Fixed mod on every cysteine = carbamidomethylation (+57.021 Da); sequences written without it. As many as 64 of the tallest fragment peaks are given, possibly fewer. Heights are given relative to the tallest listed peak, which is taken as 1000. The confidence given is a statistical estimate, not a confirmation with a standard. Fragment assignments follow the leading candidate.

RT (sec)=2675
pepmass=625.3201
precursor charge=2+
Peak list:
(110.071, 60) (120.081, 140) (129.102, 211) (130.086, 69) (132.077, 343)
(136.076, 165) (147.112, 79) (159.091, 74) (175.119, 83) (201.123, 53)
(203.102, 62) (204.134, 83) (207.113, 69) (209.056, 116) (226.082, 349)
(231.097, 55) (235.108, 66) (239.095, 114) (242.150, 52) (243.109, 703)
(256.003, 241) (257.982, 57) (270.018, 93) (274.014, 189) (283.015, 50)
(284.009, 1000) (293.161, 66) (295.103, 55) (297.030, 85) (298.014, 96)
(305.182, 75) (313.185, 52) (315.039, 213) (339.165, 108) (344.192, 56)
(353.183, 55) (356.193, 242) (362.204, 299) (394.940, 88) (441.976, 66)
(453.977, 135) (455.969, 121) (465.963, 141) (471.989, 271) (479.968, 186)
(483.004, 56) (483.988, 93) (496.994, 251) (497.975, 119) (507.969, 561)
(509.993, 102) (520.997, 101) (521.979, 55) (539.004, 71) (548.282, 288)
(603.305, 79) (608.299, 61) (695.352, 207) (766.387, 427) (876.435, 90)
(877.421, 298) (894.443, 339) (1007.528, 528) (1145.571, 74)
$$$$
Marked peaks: 147.11 (y1+ +K), 204.13 (y2+ +G), 305.18 (y3+ +T), 362.20 (y4+ +G), 548.28 (y5+ +W), 695.35 (y6+ +F), 766.39 (y7+ +A), 894.44 (y8+ +Q), 1007.53 (y9+ +L), 243.11 (b2+ +NQ), 356.19 (b3+ +L), 129.10 (y1-H2O+), 130.09 (y1-NH3+), 344.19 (y4-H2O+), 876.44 (y8-H2O+), 877.42 (y8-NH3+), 226.08 (b2-NH3+), 339.17 (b3-NH3+), 242.15 (internal QL), 313.19 (internal LQA), 120.08 (imm(F)), 159.09 (imm(W))
Proposed peptide: NQLQAFWGTGK 0.99
Elemental formula: C57H84N16O16 | Share of listed intensity explained: 44% | Backbone bonds with an ion: 9 of 10 | Source protein: Nucleoporin p54 (NUP54, Q7Z3B4) | Species: Homo sapiens | Residues whose order the peaks leave open: N1-Q2

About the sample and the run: The specimen is from Homo sapiens. Fragmentation mode: HCD.